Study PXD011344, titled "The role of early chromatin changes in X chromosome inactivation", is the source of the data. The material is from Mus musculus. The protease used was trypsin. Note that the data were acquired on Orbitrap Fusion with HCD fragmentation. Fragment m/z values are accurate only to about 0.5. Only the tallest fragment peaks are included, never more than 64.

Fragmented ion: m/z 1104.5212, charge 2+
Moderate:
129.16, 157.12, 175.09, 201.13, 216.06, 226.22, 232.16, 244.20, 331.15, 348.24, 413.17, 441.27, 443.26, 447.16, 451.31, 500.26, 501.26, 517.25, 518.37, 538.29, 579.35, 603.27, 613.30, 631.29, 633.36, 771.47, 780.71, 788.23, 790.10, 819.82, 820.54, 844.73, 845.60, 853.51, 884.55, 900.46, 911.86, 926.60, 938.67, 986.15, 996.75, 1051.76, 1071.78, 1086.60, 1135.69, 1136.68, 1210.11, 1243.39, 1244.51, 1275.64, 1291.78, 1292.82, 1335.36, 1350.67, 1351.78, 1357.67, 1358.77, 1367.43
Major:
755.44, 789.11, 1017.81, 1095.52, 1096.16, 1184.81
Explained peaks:
175.09 → y(1) +R
232.16 → y(2) +G
443.26 → y(5) +GPG
926.60 → y(9)
1244.51 → y(12) +QSC
1357.67 → y(13) +L
451.31 → b(4)
538.29 → b(5) +S
1017.81 → b(20)++
157.12 → y(1)-H2O
633.36 → b(6)-H2O
1095.52 → prec-H2O++
First choice: ELAHSLAELQSCPQEEGPGGR
Confidence: 90%
Precursor mass error: +0.1 ppm | Intensity explained: 18% | Bond coverage: 8 of 20 | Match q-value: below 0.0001 | Source protein: Smoothelin (Smtn, Q921U8) | Protein's organism: Mus musculus | Neutral mass: 2207.028 Da | Stretches of unproven order: E1-H4, L6-E8, Q10-C12, P13-E16, G17-G19